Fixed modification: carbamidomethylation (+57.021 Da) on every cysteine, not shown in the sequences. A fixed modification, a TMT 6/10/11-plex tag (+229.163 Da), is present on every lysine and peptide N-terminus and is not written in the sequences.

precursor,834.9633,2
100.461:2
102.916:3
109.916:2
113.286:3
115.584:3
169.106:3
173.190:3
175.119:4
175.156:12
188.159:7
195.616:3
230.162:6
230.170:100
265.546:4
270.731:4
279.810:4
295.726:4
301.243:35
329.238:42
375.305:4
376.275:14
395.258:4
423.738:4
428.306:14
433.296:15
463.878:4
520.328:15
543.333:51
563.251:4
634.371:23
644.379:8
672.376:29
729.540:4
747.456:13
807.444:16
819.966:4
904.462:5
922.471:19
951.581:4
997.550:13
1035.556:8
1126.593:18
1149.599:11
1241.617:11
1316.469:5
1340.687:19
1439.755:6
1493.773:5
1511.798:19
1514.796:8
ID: VVDEYSLNSGK
Posterior probability: 99%
Formula: C68[13C]8H123N15[15N]2O24 | Theoretical neutral mass: 1667.9136 Da | Error: -0.9 ppm | Bond coverage: 9 of 10 | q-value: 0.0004 | Protein: Hexokinase-1 (Hk1, P17710) | Taxon: Mus musculus | Measured neutral mass: 1667.912 Da | Order not fixed by the main ion series: Y5-S6
Interpreted peaks: 230.170 = cleaved tag | 301.243 = a1 | 329.238 = b1 | 376.275 = y1 | 428.306 = b2 | 433.296 = y2 | 520.328 = y3 | 543.333 = b3 | 634.371 = y4 | 644.379 = a4 | 672.376 = b4 | 747.456 = y5 | 904.462 = b6-H2O | 922.471 = b6 | 997.550 = y7 | 1035.556 = b7 | 1126.593 = y8 | 1149.599 = b8 | 1241.617 = y9 | 1340.687 = y10

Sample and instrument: Origin (species): Mus musculus. Experimental condition: strain: C57BL/6J; genotype: wild type. Proteolytic enzyme: trypsin. Instrument = Orbitrap Fusion Lumos.